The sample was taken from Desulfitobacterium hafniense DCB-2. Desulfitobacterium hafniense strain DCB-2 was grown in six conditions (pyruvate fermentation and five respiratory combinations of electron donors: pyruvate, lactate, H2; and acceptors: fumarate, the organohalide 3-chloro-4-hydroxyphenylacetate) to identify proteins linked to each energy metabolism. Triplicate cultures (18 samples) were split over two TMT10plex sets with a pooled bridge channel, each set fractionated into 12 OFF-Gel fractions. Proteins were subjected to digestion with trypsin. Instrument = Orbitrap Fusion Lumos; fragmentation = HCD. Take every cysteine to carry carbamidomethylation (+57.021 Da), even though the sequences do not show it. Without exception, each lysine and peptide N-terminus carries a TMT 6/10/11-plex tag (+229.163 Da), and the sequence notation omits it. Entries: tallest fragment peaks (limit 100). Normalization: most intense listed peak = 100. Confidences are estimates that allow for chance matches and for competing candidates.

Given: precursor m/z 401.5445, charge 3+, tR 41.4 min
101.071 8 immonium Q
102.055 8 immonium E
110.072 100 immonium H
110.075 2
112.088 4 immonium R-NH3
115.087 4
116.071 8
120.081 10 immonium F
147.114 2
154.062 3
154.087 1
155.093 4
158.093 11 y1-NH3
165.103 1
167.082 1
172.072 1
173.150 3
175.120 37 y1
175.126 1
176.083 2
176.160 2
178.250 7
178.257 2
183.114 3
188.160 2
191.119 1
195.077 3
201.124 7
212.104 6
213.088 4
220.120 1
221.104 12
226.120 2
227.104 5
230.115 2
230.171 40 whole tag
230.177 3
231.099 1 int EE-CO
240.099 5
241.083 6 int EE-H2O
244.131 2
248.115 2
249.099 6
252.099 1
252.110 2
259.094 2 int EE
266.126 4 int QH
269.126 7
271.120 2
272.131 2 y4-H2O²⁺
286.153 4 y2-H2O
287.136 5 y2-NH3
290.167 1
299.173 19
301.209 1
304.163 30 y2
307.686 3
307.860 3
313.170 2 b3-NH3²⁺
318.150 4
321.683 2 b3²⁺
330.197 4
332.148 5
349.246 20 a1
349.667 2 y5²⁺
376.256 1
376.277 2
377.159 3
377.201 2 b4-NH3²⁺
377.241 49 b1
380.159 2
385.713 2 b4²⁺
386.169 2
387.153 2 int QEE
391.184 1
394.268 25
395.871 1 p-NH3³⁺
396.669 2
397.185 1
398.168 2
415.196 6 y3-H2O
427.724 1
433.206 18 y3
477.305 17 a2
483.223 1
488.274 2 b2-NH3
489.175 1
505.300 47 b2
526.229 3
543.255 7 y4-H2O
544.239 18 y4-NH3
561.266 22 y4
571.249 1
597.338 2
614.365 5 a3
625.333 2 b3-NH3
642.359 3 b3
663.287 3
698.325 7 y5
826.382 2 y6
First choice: FQHQEER 99%
Modified residues: only the fixed ones
Elemental formula: C49[13C]4H80N15[15N]O16
Calculated monoisotopic mass: 1201.6043 Da
Precursor mass error: +6.1 ppm
Explained intensity: 70%
Bond coverage: 6 of 6
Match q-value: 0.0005
Termini: one end was not made by the enzyme